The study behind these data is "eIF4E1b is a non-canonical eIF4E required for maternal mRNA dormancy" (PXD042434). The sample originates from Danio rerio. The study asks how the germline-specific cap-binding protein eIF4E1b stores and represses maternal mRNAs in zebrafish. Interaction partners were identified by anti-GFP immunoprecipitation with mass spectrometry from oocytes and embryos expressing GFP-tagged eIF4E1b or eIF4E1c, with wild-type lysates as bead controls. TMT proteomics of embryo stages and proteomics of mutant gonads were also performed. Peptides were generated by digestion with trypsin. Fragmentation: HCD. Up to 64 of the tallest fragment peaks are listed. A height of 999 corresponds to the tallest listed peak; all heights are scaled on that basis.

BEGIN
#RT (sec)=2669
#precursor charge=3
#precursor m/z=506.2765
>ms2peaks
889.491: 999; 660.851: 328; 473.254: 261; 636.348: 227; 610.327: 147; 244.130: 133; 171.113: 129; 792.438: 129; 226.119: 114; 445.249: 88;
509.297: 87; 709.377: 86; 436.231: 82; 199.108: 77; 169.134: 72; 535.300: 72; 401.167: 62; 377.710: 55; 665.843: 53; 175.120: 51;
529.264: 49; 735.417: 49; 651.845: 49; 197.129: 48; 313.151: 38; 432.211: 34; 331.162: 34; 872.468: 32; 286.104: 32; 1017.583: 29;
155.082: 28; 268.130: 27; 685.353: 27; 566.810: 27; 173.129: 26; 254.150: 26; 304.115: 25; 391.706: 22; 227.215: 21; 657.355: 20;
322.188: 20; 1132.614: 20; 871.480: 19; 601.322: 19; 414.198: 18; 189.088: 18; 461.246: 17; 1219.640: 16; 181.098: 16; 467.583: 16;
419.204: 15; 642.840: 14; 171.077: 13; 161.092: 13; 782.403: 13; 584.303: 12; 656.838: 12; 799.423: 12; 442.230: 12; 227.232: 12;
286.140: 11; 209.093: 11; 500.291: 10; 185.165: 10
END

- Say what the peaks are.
  175.120 is y1, 322.188 is y2, 436.231 is y3, 535.300 is y4, 636.348 is y5, 735.417 is y6, 792.438 is y7, 889.491 is y8, 445.249 is y8++, 1017.583 is y9, 509.297 is y9++, 1132.614 is y10, 566.810 is y10++, 1219.640 is y11, 610.327 is y11++, 660.851 is y12++, 709.377 is y13++, 473.254 is y13+++, 197.129 is b2, 782.403 is b8, 391.706 is b8++, 419.204 is y3-NH3, 871.480 is y8-H2O, 872.468 is y8-NH3, 500.291 is y9-H2O++, 601.322 is y11-H2O++, 651.845 is y12-H2O++, 169.134 is a2, 155.082 is int. PG, 161.092 is int. TS-CO, 171.077 is int. TS-H2O, 171.113 is int. PT-CO, 181.098 is int. PT-H2O, 189.088 is int. TS, 199.108 is int. PT, 244.130 is int. DK, 254.150 is int. PGV, 268.130 is int. PTS-H2O, 286.104 is int. TSD-H2O, 286.140 is int. PTS, 304.115 is int. TSD, 313.151 is int. SDK-H2O, 331.162 is int. SDK, 401.167 is int. PTSD, 432.211 is int. TSDK, 529.264 is int. PTSDK

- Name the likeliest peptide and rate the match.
  VPTSDKPGVTVNFR - secure